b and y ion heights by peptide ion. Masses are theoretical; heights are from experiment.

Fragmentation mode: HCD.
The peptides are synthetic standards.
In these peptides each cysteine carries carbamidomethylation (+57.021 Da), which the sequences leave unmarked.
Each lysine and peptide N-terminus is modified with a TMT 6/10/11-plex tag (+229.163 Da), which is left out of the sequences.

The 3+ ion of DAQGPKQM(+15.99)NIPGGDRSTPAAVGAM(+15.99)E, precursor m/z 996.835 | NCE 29
148.060 = 6 [y1+]
295.096 = 56 [y2+]
345.197 = 44 [b1+]
366.133 = 11 [y3+]
416.234 = 11 [b2+]
423.154 = 17 [y4+]
522.223 = 17 [y5+]
528.316 = 11 [b6++]
544.293 = 22 [b3+]
592.345 = 22 [b7++]
601.314 = 11 [b4+]
665.863 = 6 [b8++]
716.330 = 6 [y15++]
722.885 = 50 [b9++]
761.350 = 11 [y8+]
779.427 = 100 [b10++]
856.464 = 33 [b12++]
942.488 = 28 [b14++]
1105.531 = 11 [y11+]
1114.578 = 6 [b17++]
1198.623 = 6 [b19++]
1234.142 = 17 [b20++]
1283.676 = 17 [b21++]
1322.655 = 6 [y24++]
1347.705 = 6 [b23++]
1431.653 = 28 [y15+]

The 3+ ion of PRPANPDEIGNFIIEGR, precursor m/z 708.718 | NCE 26
232.140 = 33 [y2+]
489.272 = 100 [b7++]
553.793 = 67 [b8++]
610.335 = 100 [b9++]
638.846 = 33 [b10++]
769.402 = 33 [b12++]
905.484 = 33 [y8+]

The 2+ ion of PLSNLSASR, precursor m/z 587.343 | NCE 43
175.119 = 100 [y1+]
262.151 = 14 [y2+]
327.223 = 6 [b1+]
333.188 = 14 [y3+]
420.220 = 19 [y4+]
424.235 = 1 [y8++]
440.307 = 40 [b2+]
527.339 = 31 [b3+]
533.304 = 14 [y5+]
641.382 = 84 [b4+]
647.347 = 10 [y6+]
734.379 = 19 [y7+]
754.466 = 21 [b5+]
841.498 = 20 [b6+]
847.463 = 13 [y8+]
912.535 = 5 [b7+]

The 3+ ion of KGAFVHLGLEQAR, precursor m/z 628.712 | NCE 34
175.119 = 22 [y1+]
246.156 = 2 [y2+]
294.218 = 5 [b1++]
322.728 = 4 [b2++]
358.247 = 19 [b3++]
374.215 = 14 [y3+]
431.781 = 61 [b4++]
462.257 = 23 [y8++]
481.315 = 66 [b5++]
503.257 = 5 [y4+]
511.791 = 2 [y9++]
549.845 = 100 [b6++]
587.428 = 3 [b1+]
606.387 = 28 [b7++]
616.341 = 8 [y5+]
634.898 = 22 [b8++]
673.363 = 74 [y6+]
691.440 = 6 [b9++]
715.487 = 6 [b3+]
755.961 = 10 [b10++]
786.447 = 51 [y7+]
819.990 = 6 [b11++]
855.509 = 6 [b12++]
862.555 = 14 [b4+]
923.506 = 23 [y8+]
961.624 = 19 [b5+]
1022.574 = 6 [y9+]
1098.682 = 2 [b6+]
1169.643 = 3 [y10+]
1240.680 = 1 [y11+]
1297.701 = 2 [y12+]

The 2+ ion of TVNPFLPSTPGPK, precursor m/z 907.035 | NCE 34
331.218 = 39 [b1+]
376.276 = 6 [y1+]
430.286 = 30 [b2+]
473.328 = 31 [y2+]
530.350 = 13 [y3+]
544.329 = 60 [b3+]
627.403 = 100 [y4+]
641.382 = 14 [b4+]
728.450 = 11 [y5+]
788.450 = 43 [b5+]
815.482 = 4 [y6+]
901.534 = 28 [b6+]
912.535 = 48 [y7+]
1025.619 = 6 [y8+]
1085.619 = 2 [b8+]
1172.688 = 1 [y9+]
1186.667 = 2 [b9+]
1269.740 = 7 [y10+]
1383.783 = 1 [y11+]

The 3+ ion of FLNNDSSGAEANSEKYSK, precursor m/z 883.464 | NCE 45
376.276 = 20 [y1+]
377.239 = 100 [b1+]
463.308 = 31 [y2+]
490.323 = 35 [b2+]
492.318 = 5 [y4++]
556.839 = 1 [y5++]
600.355 = 3 [y6++]
604.366 = 28 [b3+]
626.371 = 26 [y3+]
657.377 = 1 [y7++]
692.895 = 2 [y8++]
718.409 = 13 [b4+]
757.417 = 1 [y9++]
833.435 = 37 [b5+]
920.468 = 8 [b6+]
983.629 = 6 [y4+]
1007.500 = 6 [b7+]
1064.521 = 9 [b8+]
1112.672 = 2 [y5+]
1135.558 = 7 [b9+]
1136.577 = 3 [y17++]
1199.704 = 3 [y6+]
1264.601 = 5 [b10+]
1313.747 = 2 [y7+]
1335.638 = 2 [b11+]
1384.784 = 1 [y8+]
1449.681 = 1 [b12+]

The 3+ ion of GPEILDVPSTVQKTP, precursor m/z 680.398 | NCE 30
116.071 = 8 [y1+]
217.118 = 12 [y2+]
513.287 = 11 [b3+]
543.821 = 29 [y8++]
574.376 = 13 [y3+]
626.371 = 31 [b4+]
702.435 = 33 [y4+]
739.455 = 7 [b5+]
801.503 = 8 [y5+]
854.482 = 100 [b6+]
902.551 = 4 [y6+]
912.038 = 13 [b13++]
953.551 = 78 [b7+]
962.561 = 8 [b14++]
1050.603 = 4 [b8+]
1086.636 = 29 [y8+]

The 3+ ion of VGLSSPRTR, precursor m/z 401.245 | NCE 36
175.119 = 100 [y1+]
265.164 = 6 [y4++]
276.167 = 13 [y2+]
329.239 = 9 [b1+]
352.196 = 4 [y6++]
386.260 = 61 [b2+]
437.249 = 19 [y8++]
463.785 = 5 [b7++]
499.344 = 31 [b3+]
529.320 = 7 [y4+]
586.376 = 16 [b4+]
616.353 = 6 [y5+]
673.408 = 4 [b5+]
703.385 = 8 [y6+]
873.490 = 6 [y8+]